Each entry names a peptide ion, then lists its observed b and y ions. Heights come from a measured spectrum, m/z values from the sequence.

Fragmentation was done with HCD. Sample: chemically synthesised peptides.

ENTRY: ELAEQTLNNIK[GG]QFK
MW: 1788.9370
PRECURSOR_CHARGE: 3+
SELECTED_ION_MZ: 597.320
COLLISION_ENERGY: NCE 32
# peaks
147.113  21 <y1>
243.134  23 <b2>
294.181  31 <y2>
314.171  7 <b3>
332.692  2 <y4 2+>
389.235  6 <y5 2+>
422.240  34 <y3>
443.214  6 <b4>
446.256  5 <y6 2+>
503.277  12 <y7 2+>
559.819  9 <y8 2+>
571.272  5 <b5>
610.343  11 <y9 2+>
664.378  100 <y4>
672.320  6 <b6>
674.373  10 <y10 2+>
738.894  4 <y11 2+>
774.412  7 <y12 2+>
777.462  27 <y5>
785.404  2 <b7>
891.505  32 <y6>
899.447  1 <b8>
1005.548  61 <y7>
1118.632  20 <y8>
1126.574  1 <b10>
1219.679  17 <y9>
1347.738  2 <y10>
$$$$

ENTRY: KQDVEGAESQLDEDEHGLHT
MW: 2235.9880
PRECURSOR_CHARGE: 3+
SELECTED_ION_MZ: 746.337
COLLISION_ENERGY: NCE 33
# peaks
120.066  15 <y1>
129.066  27 <y2 2+>
257.124  100 <y2>
257.161  33 <b2>
282.648  16 <y5 2+>
300.653  4 <b5 2+>
329.164  13 <b6 2+>
347.169  9 <y6 2+>
364.682  22 <b7 2+>
370.208  11 <y3>
372.188  42 <b3>
404.683  11 <y7 2+>
427.230  71 <y4>
429.204  27 <b8 2+>
469.204  16 <y8 2+>
471.256  42 <b4>
472.720  25 <b9 2+>
526.718  22 <y9 2+>
536.749  5 <b10 2+>
564.289  64 <y5>
583.260  35 <y10 2+>
593.291  5 <b11 2+>
600.299  45 <b5>
647.289  2 <y11 2+>
657.320  55 <b6>
690.805  13 <y12 2+>
693.331  35 <y6>
715.326  4 <b13 2+>
728.357  98 <b7>
755.326  5 <y13 2+>
808.358  35 <y7>
819.356  9 <y15 2+>
857.400  75 <b8>
883.877  4 <y16 2+>
905.890  5 <b16 2+>
934.401  18 <b17 2+>
937.401  31 <y8>
944.432  25 <b9>
990.924  7 <y18 2+>
1052.428  84 <y9>
1072.491  35 <b10>
1165.512  42 <y10>
1185.575  4 <b11>
1293.571  4 <y11>
1380.603  4 <y12>
$$$$

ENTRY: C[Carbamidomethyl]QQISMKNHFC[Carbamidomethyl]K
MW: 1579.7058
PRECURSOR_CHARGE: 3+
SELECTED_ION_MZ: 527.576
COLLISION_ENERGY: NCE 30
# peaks
147.113  22 <y1>
289.096  61 <b2>
296.139  4 <y4 2+>
307.143  37 <y2>
353.160  9 <y5 2+>
417.155  29 <b3>
417.208  13 <y6 2+>
454.212  33 <y3>
482.728  17 <y7 2+>
526.244  100 <y8 2+>
530.239  9 <b4>
564.258  8 <b9 2+>
582.786  73 <y9 2+>
591.271  24 <y4>
646.816  88 <y10 2+>
705.314  37 <y5>
710.845  13 <y11 2+>
717.807  9 <b11 2+>
748.312  2 <b6>
833.409  18 <y6>
964.449  10 <y7>
1051.481  27 <y8>
$$$$

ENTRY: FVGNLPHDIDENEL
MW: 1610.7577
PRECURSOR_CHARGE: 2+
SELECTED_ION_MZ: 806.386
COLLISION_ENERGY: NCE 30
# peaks
132.102  22 <y1>
247.144  100 <b2>
261.145  9 <y2>
304.166  20 <b3>
375.187  8 <y3>
418.208  29 <b4>
531.293  30 <b5>
554.775  7 <b10 2+>
676.318  21 <b12 2+>
732.341  17 <y6>
740.839  9 <b13 2+>
765.404  11 <b7>
880.431  13 <b8>
984.427  12 <y8>
993.515  34 <b9>
1081.480  62 <y9>
1108.542  36 <b10>
1237.585  53 <b11>
1351.628  40 <b12>
1365.628  45 <y12>
$$$$

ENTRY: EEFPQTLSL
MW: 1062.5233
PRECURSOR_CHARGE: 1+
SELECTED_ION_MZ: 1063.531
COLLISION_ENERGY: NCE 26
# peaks
219.134  1 <y2>
259.092  3 <b2>
406.161  5 <b3>
433.266  2 <y4>
503.214  1 <b4>
631.272  7 <b5>
658.377  100 <y6>
732.320  17 <b6>
805.445  24 <y7>
845.404  36 <b7>
932.436  12 <b8>
$$$$

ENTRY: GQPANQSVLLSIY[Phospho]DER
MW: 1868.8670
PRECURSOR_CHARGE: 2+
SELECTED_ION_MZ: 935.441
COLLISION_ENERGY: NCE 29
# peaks
175.119  6 <y1>
186.087  12 <b2>
283.140  14 <b3>
304.162  17 <y2>
354.177  1 <b4>
419.188  2 <y3>
468.220  1 <b5>
596.279  7 <b6>
662.218  13 <y4>
683.311  2 <b7>
775.302  14 <y5>
782.379  3 <b8>
842.901  100 <y14 2+>
862.334  58 <y6>
895.463  6 <b9>
975.418  38 <y7>
1008.547  3 <b10>
1088.502  55 <y8>
1187.571  23 <y9>
1274.603  38 <y10>
1516.704  12 <y12>
1587.741  6 <y13>
1684.794  11 <y14>
$$$$

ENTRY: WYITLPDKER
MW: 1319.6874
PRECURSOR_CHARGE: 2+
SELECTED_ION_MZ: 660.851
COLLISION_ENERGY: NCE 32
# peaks
175.119  12 <y1>
304.162  2 <y2>
322.672  6 <y5 2+>
350.150  66 <b2>
379.214  5 <y6 2+>
429.738  3 <y7 2+>
432.257  29 <y3>
463.234  8 <b3>
486.280  16 <y8 2+>
547.283  7 <y4>
564.282  7 <b4>
567.811  10 <y9 2+>
644.336  97 <y5>
677.366  1 <b5>
757.420  30 <y6>
858.468  100 <y7>
971.552  91 <y8>
1134.615  20 <y9>
$$$$

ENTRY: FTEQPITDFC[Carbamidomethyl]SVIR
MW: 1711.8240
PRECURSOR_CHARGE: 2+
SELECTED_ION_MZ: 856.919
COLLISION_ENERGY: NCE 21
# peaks
175.119  6 <y1>
249.123  12 <b2>
288.203  4 <y2>
378.166  9 <b3>
387.271  1 <y3>
474.303  4 <y4>
506.225  56 <b4>
603.277  3 <b5>
604.311  17 <y10 2+>
634.334  4 <y5>
668.340  12 <y11 2+>
716.361  10 <b6>
732.861  8 <y12 2+>
781.403  7 <y6>
783.385  4 <y13 2+>
817.409  4 <b7>
896.429  11 <y7>
932.436  3 <b8>
997.477  21 <y8>
1079.504  1 <b9>
1110.561  5 <y9>
1207.614  100 <y10>
1335.673  5 <y11>
1425.635  1 <b12>
1464.715  2 <y12>
1538.720  1 <b13>
$$$$